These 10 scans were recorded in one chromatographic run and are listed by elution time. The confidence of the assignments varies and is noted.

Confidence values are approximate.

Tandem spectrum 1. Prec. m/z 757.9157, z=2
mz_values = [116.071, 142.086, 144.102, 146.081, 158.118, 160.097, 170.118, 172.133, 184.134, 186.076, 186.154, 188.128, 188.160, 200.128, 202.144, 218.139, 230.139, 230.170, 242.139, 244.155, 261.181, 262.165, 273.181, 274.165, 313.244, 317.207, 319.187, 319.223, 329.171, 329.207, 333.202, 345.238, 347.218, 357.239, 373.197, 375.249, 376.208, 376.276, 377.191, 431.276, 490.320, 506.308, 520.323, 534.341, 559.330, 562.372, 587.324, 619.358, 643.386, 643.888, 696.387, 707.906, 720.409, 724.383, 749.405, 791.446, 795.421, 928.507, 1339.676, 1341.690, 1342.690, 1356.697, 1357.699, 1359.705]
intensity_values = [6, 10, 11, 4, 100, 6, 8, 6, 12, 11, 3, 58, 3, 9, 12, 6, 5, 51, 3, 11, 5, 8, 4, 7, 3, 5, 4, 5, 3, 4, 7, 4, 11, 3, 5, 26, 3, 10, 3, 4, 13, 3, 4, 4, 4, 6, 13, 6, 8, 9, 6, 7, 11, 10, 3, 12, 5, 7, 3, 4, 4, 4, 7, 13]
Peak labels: tag ion = 230.170 | y1 = 376.276 | y2 = 490.320 | a2 = 559.330 | b2 = 587.324 | y3 = 619.358 | a3 = 696.387 | y4 = 720.409 | b3 = 724.383 | precursor-NH3++ = 749.405 | y5 = 791.446 | b4 = 795.421 | y6 = 928.507
Peptide matches: {"[TMT6plex]-EK[Succinyl]HATENK[TMT6plex]": 0.90}
Precursor error: +1.7 ppm
Share of listed intensity explained: 24%
Precursor neutral mass: 1513.817 Da

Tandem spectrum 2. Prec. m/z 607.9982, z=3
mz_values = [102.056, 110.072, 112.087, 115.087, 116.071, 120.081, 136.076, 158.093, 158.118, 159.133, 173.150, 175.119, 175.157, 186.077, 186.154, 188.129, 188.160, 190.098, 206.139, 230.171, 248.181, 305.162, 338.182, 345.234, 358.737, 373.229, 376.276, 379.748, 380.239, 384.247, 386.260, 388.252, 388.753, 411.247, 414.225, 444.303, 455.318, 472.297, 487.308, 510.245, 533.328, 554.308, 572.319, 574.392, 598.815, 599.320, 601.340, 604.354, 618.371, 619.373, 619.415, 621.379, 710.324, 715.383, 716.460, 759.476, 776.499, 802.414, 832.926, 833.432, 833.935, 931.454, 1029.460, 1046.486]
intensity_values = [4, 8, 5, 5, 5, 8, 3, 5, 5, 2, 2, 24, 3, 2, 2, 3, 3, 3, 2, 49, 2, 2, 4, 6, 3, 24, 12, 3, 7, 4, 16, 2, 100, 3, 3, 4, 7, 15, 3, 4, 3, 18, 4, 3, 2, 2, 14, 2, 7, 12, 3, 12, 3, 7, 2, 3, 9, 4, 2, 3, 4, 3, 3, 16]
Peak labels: imm E = 102.056 | imm R-NH3 = 112.087 | imm F = 120.081 | y1-NH3 = 158.093 | y1 = 175.119 | tag ion = 230.171 | y2-NH3 = 305.162 | a1 = 345.234 | b1 = 373.229 | y4-NH3++ = 380.239 | y4++ = 388.753 | a2 = 444.303 | internal PK[TMT6plex] = 455.318 | b2 = 472.297 | y7++ = 554.308 | b3 = 601.340 | b4 = 715.383 | y4-NH3 = 759.476 | y4 = 776.499 | b5 = 802.414 | b6 = 931.454 | b7-NH3 = 1029.460 | b7 = 1046.486
Peptide matches: {"[TMT6plex]-E[Methyl]VENSEDPK[TMT6plex]FR": 0.90}
Precursor error: +2.9 ppm
Share of listed intensity explained: 67%
Taxon: Mus musculus
Precursor neutral mass: 1820.973 Da

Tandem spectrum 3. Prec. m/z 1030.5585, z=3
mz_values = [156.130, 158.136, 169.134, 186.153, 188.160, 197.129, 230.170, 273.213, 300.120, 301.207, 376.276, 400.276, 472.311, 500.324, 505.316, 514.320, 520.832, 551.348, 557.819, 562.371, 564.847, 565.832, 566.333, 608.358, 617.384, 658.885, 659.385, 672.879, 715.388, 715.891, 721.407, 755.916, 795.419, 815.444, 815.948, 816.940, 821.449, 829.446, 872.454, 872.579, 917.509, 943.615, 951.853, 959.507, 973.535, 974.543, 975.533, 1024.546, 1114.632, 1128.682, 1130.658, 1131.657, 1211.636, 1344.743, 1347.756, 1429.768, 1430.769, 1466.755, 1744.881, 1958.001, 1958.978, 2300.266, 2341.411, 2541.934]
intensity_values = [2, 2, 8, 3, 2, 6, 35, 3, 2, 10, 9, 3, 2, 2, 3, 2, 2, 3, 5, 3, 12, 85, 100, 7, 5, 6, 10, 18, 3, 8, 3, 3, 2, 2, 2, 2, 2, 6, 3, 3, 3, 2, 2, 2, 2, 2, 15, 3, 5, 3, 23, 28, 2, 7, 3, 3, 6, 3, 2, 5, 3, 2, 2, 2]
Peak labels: internal PV-CO = 169.134 | internal PV = 197.129 | tag ion = 230.170 | a1 = 273.213 | internal PSD = 300.120 | b1 = 301.207 | y1 = 376.276 | b2 = 400.276 | internal NK[TMT6plex] = 472.311 | b6++ = 500.324 | y2 = 505.316 | b3 = 514.320 | b7++ = 564.847 | y7++ = 565.832 | y7++ isotope = 566.333 | b8++ = 608.358 | b9++ = 672.879 | y10++ = 715.388 | y10++ isotope = 715.891 | b10++ = 721.407 | b11-H2O++ = 755.916 | y4 = 821.449 | b12++ = 829.446 | y5-NH3 = 917.509 | b7 = 1128.682 | y7 = 1130.658 | y7 isotope = 1131.657 | b9 = 1344.743 | y10 = 1429.768 | y10 isotope = 1430.769 | y15 = 1958.978
Peptide matches: {"[TMT6plex]-AVNK[TMT6plex]AGESEPSEPSDPVLC[Carbamidomethyl]REK[TMT6plex] with an M+3 precursor": 0.99}
Share of listed intensity explained: 78%
Taxon: Mus musculus
Precursor neutral mass: 3088.654 Da (M+3 peak)

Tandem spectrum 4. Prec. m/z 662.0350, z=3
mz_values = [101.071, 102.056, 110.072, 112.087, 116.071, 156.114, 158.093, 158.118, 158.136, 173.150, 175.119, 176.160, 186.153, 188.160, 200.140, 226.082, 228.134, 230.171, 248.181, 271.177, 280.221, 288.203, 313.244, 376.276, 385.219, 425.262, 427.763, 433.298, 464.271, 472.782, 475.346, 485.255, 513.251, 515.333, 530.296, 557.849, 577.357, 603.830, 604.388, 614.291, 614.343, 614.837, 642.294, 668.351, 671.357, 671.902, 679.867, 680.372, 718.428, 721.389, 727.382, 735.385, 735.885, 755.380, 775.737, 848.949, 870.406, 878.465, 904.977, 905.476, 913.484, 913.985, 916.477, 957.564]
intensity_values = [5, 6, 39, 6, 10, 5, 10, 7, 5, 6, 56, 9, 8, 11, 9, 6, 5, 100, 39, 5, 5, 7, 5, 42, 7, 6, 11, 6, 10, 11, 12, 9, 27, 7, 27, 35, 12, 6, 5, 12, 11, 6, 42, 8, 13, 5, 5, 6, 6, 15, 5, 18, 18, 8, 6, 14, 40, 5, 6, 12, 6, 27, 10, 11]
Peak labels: imm Q = 101.071 | imm E = 102.056 | imm R-NH3 = 112.087 | y1-NH3 = 158.093 | y1 = 175.119 | tag ion = 230.171 | y2-NH3 = 271.177 | y2 = 288.203 | y3-NH3 = 385.219 | a3 = 485.255 | b3 = 513.251 | y4 = 515.333 | y7++ = 557.849 | b4 = 642.294 | b8++ = 671.357 | y9++ = 671.902 | a5 = 727.382 | b9++ = 735.385 | b9++ isotope = 735.885 | b5 = 755.380 | b11++ = 848.949 | b6 = 870.406
Peptide matches: {"[TMT6plex]-D[Dehydrated]GEEIDK[TMT6plex]NQINIR": 0.80, "[TMT6plex]-DGE[Dehydrated]EIDK[TMT6plex]NQINIR": 0.05}
The peaks do not settle the modification site.
Taxon: Mus musculus
Precursor neutral mass: 1983.083 Da

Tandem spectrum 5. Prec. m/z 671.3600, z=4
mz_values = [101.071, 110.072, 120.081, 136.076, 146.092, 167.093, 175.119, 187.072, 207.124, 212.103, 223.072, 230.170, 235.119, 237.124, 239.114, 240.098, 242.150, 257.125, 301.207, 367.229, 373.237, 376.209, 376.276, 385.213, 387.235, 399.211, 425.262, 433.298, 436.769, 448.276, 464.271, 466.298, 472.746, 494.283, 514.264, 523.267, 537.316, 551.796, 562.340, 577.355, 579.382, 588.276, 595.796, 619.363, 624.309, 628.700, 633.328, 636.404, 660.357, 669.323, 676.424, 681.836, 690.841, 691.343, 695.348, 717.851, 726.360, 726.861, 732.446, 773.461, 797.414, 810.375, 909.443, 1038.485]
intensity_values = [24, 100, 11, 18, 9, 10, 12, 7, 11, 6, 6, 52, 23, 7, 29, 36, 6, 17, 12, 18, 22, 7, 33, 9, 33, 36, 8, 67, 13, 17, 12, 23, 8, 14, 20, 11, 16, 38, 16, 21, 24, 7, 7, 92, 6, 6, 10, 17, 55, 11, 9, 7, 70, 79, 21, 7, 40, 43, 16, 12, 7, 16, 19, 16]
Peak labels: imm Q = 101.071 | imm H = 110.072 | imm Y = 136.076 | internal DA = 187.072 | tag ion = 230.170 | internal LQ = 242.150 | internal QQ = 257.125 | b1 = 367.229 | y1 = 376.276 | b5++ = 387.235 | y2 = 433.298 | b6++ = 436.769 | b2 = 466.298 | b7++ = 494.283 | b8++ = 551.796 | y3 = 562.340 | b3 = 579.382 | y4 = 619.363 | b9++ = 633.328 | b4 = 636.404 | b10-H2O++ = 681.836 | b10++ = 690.841 | b10++ isotope = 691.343 | b11++ = 726.360 | b11++ isotope = 726.861 | y5 = 732.446 | b5 = 773.461
Peptide matches: {"[TMT6plex]-HVIGHVDDYDALQQQIGEGK[TMT6plex] with an M+2 precursor": 0.99}
Share of listed intensity explained: 62%
Taxon: Mus musculus
Precursor neutral mass: 2681.411 Da (M+2 peak)

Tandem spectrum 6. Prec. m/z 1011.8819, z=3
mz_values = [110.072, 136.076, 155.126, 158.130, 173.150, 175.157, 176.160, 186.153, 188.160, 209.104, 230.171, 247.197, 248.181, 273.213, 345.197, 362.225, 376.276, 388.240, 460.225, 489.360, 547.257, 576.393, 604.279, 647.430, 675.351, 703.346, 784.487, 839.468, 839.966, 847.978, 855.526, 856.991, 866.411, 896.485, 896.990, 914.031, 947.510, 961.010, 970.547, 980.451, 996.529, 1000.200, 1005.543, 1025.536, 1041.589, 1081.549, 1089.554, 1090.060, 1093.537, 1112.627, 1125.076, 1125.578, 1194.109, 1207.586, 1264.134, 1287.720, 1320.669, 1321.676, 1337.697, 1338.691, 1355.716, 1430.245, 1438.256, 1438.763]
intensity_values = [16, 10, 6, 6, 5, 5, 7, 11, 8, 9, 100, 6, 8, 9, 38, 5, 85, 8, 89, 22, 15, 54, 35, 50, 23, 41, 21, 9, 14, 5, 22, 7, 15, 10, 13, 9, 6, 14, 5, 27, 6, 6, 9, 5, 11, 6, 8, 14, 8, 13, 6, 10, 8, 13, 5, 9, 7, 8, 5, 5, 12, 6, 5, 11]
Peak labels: imm H = 110.072 | imm Y = 136.076 | internal AH = 209.104 | tag ion = 230.171 | b1 = 345.197 | y1 = 376.276 | b2 = 460.225 | y2 = 489.360 | b3 = 547.257 | y3 = 576.393 | b4 = 604.279 | y4 = 647.430 | a5 = 675.351 | b5 = 703.346 | y5 = 784.487 | b11++ = 839.468 | b11++ isotope = 839.966 | y12-H2O++ = 847.978 | y6 = 855.526 | y12++ = 856.991 | b6 = 866.411 | b12++ = 896.485 | b12++ isotope = 896.990 | b13++ = 961.010 | y14++ = 970.547 | b7 = 980.451 | b14++ = 996.529 | precursor-H2O+++ = 1005.543 | y8 = 1041.589 | b16++ = 1089.554 | b16++ isotope = 1090.060 | b8 = 1093.537 | y9 = 1112.627 | b17++ = 1125.076 | b17++ isotope = 1125.578 | b9 = 1207.586 | b20-NH3++ = 1264.134 | b10 = 1320.669 | b10 isotope = 1321.676 | y11-H2O = 1337.697 | y11-NH3 = 1338.691 | y11 = 1355.716
Peptide matches: {"[TMT6plex]-DDSGVYNINLK[TMT6plex]NEAGEAHASIK[TMT6plex] with an M+1 precursor": 0.99}
Share of listed intensity explained: 85%
Taxon: Mus musculus
Precursor neutral mass: 3032.624 Da (M+1 peak)

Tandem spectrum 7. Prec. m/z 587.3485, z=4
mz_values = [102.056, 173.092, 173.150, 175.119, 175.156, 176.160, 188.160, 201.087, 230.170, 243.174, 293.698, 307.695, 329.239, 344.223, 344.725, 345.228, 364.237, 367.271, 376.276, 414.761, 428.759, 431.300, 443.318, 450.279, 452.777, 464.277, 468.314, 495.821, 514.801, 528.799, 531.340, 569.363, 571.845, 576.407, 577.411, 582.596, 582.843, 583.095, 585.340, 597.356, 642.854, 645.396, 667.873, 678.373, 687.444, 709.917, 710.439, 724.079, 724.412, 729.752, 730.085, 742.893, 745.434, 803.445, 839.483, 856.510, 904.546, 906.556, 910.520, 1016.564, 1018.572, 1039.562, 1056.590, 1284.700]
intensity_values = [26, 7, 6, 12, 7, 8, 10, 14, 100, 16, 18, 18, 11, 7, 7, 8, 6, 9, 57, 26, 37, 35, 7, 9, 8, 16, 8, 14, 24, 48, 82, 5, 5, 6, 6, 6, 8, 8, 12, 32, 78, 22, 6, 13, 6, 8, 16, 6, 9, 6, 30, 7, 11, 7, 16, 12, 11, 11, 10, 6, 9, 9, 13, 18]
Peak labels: imm E = 102.056 | internal EA-CO = 173.092 | internal EA = 201.087 | tag ion = 230.170 | b2++ = 243.174 | b3++ = 307.695 | b1 = 329.239 | b4++ = 364.237 | y2++ = 367.271 | y1 = 376.276 | b5++ = 428.759 | y3++ = 431.300 | b6++ = 464.277 | b2-NH3 = 468.314 | y4++ = 495.821 | b7++ = 528.799 | y5++ = 531.340 | precursor-H2O++++ = 582.596 | precursor-NH3++++ = 582.843 | precursor-NH3++++ isotope = 583.095 | b8++ = 585.340 | b3-NH3 = 597.356 | b9++ = 642.854 | y7++ = 645.396 | b10++ = 678.373 | y8++ = 709.917 | b4-NH3 = 710.439 | b11++ = 742.893 | y9++ = 745.434 | b5-NH3 = 839.483 | b5 = 856.510 | b6-NH3 = 910.520 | b7-NH3 = 1039.562 | b7 = 1056.590 | b9 = 1284.700
Peptide matches: {"[TMT6plex]-VRELEAELDAEQK[TMT6plex]K[TMT6plex] with an M+1 precursor": 0.99}
Share of listed intensity explained: 74%
Taxon: Mus musculus
Precursor neutral mass: 2345.365 Da (M+1 peak)

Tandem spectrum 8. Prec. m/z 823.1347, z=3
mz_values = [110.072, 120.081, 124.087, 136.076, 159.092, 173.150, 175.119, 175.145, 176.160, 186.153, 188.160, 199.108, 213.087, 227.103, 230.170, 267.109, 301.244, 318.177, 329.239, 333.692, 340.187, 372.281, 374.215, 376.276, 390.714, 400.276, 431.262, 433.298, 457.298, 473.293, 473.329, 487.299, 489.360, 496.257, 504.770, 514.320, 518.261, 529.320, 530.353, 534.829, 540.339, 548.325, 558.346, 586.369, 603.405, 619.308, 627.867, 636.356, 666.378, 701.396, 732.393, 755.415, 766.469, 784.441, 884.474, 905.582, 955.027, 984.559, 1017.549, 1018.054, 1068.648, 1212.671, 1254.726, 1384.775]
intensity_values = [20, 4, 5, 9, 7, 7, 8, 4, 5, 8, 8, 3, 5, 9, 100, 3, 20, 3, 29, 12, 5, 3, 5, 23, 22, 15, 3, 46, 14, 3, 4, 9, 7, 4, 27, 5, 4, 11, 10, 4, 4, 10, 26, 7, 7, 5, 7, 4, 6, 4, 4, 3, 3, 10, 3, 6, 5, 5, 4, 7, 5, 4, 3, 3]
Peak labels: imm Y = 136.076 | imm W = 159.092 | internal TP = 199.108 | internal PE = 227.103 | tag ion = 230.170 | a1 = 301.244 | b1 = 329.239 | internal PEL = 340.187 | a2 = 372.281 | y1 = 376.276 | b2 = 400.276 | y2 = 433.298 | b3 = 457.298 | internal K[TMT6plex]D = 473.293 | a4 = 530.353 | y5++ = 534.829 | b4-H2O = 540.339 | y3 = 548.325 | b4 = 558.346 | y6++ = 627.867 | internal YK[TMT6plex]D = 636.356 | b6 = 784.441 | y4 = 905.582 | y12++ = 955.027 | b8 = 984.559 | b14++ = 1017.549 | b14++ isotope = 1018.054 | y5 = 1068.648 | b10 = 1212.671 | y6 = 1254.726
Peptide matches: {"[TMT6plex]-VAGTPELSVEWYK[TMT6plex]DGK[TMT6plex] with an M+1 precursor": 0.99}
Share of listed intensity explained: 62%
Taxon: Mus musculus
Precursor neutral mass: 2466.382 Da (M+1 peak)

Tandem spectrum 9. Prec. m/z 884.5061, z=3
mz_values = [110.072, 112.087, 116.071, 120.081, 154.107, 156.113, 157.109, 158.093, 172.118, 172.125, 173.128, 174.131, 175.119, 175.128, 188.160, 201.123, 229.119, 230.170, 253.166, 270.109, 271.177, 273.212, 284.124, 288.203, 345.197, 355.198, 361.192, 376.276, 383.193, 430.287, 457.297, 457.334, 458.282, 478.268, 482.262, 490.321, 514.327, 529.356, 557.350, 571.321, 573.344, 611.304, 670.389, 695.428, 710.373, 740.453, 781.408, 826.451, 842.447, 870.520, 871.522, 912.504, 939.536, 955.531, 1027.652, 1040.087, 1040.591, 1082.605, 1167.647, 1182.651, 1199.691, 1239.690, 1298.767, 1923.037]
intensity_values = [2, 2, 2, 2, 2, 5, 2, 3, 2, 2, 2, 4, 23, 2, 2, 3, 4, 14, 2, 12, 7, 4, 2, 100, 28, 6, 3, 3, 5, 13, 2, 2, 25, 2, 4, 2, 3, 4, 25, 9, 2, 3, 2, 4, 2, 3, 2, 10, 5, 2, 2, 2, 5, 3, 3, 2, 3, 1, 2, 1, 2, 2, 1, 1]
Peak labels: imm R-NH3 = 112.087 | y1-H2O = 157.109 | y1-NH3 = 158.093 | y1 = 175.119 | internal DI-CO = 201.123 | internal DI = 229.119 | tag ion = 230.170 | y2-NH3 = 271.177 | internal PAD = 284.124 | y2 = 288.203 | b1 = 345.197 | internal VPAD = 383.193 | a2 = 430.287 | internal K[TMT6plex]V = 457.334 | b2 = 458.282 | y7++ = 514.327 | a3 = 529.356 | b3 = 557.350 | y5 = 571.321 | b6 = 842.447 | b7 = 955.531 | y7 = 1027.652 | b19++ = 1182.651 | y9 = 1199.691 | y10 = 1298.767
Peptide matches: {"[TMT6plex]-DIVP[Oxidation]GDIVEVAVGDK[TMT6plex]VPADIR": 0.40, "[TMT6plex]-DIVP[Oxidation]GDIVEVAVGDK[TMT6plex]VPADLR": 0.15}
Leucine and isoleucine cannot be told apart here.
Precursor neutral mass: 2650.496 Da

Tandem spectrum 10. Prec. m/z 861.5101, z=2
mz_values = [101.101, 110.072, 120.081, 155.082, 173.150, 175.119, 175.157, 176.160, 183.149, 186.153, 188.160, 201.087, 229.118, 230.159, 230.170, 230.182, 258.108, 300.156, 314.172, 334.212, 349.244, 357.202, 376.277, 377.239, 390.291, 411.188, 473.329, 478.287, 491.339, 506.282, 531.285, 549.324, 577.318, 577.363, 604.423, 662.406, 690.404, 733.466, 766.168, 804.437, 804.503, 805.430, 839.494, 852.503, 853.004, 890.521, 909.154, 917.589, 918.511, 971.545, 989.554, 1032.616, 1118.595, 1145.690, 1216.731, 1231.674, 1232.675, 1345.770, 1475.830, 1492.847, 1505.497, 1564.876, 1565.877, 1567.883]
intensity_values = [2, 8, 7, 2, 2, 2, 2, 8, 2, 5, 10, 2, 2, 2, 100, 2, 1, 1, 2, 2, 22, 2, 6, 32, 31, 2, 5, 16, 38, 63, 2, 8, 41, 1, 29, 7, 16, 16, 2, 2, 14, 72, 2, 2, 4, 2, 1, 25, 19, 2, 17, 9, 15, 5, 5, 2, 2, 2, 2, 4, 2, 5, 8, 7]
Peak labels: none made
Peptide matches: no reliable match
Precursor neutral mass: 1721.006 Da

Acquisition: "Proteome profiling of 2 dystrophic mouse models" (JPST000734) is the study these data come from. The sample was obtained from Mus musculus. Conditions of this sample: strain: C57BL/6 background; material: tibialis anterior muscle; health: mixed: healthy and Duchenne muscular dystrophy models; time: 16 weeks of age; multiplexed genotypes: wild type, mdx, mdx52 (3 mice each); fraction: IEF fraction 62. Enzyme used for proteolysis: trypsin. Peptides were fragmented with HCD and the spectra were recorded on Q Exactive.